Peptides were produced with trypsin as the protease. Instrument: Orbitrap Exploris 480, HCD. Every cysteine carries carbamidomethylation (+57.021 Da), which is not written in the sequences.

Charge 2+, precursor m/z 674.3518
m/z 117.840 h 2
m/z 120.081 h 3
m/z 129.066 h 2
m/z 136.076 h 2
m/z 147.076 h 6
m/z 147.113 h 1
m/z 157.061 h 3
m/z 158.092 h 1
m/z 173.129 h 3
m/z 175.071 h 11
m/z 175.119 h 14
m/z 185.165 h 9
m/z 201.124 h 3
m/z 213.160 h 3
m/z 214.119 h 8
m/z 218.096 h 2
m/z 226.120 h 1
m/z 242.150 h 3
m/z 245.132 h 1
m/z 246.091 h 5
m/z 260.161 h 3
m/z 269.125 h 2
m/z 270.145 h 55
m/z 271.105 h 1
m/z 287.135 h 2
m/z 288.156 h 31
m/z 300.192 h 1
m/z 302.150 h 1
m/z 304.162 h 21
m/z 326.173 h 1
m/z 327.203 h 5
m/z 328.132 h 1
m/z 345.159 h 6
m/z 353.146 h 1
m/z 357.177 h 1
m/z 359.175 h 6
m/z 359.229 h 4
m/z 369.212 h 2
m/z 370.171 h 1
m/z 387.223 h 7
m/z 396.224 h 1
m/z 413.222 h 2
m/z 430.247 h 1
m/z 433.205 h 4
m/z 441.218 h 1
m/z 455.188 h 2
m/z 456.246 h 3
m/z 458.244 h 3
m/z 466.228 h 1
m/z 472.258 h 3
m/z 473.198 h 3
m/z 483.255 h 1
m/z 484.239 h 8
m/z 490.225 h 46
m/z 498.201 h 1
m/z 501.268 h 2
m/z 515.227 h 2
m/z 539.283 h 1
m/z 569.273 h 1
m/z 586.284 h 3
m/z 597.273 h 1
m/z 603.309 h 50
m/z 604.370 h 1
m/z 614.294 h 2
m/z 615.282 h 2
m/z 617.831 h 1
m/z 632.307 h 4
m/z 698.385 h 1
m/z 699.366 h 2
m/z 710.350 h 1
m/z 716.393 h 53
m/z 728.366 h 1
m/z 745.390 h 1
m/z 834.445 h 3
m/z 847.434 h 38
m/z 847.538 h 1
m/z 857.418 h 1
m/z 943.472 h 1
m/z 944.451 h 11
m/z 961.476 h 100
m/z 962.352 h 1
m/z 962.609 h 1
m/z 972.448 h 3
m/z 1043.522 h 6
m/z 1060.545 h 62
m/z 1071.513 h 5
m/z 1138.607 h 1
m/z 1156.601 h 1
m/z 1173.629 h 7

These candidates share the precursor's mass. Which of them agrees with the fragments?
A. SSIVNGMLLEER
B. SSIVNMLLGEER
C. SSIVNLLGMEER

Answer: B

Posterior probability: 0.99
Peak assignments: [(175.119, "y1"), (304.162, "y2"), (433.205, "y3"), (490.225, "y4"), (603.309, "y5"), (716.393, "y6"), (847.434, "y7"), (961.476, "y8"), (1060.545, "y9"), (1173.629, "y10"), (175.071, "b2"), (288.156, "b3"), (387.223, "b4"), (501.268, "b5"), (632.307, "b6"), (745.390, "b7"), (158.092, "y1-NH3"), (287.135, "y2-NH3"), (473.198, "y4-NH3"), (586.284, "y5-NH3"), (698.385, "y6-H2O"), (699.366, "y6-NH3"), (943.472, "y8-H2O"), (944.451, "y8-NH3"), (1043.522, "y9-NH3"), (1156.601, "y10-NH3"), (157.061, "b2-H2O"), (270.145, "b3-H2O"), (369.212, "b4-H2O"), (483.255, "b5-H2O"), (484.239, "b5-NH3"), (614.294, "b6-H2O"), (615.282, "b6-NH3"), (728.366, "b7-NH3"), (147.076, "a2"), (260.161, "a3"), (359.229, "a4"), (173.129, "internal SI-CO"), (185.165, "internal IV-CO"), (201.124, "internal SI"), (213.160, "internal IV"), (214.119, "internal VN"), (218.096, "internal NM-CO"), (245.132, "internal ML"), (246.091, "internal NM"), (300.192, "internal SIV"), (327.203, "internal IVN"), (345.159, "internal VNM"), (359.175, "internal NML"), (458.244, "internal IVNM"), (472.258, "internal NMLL")]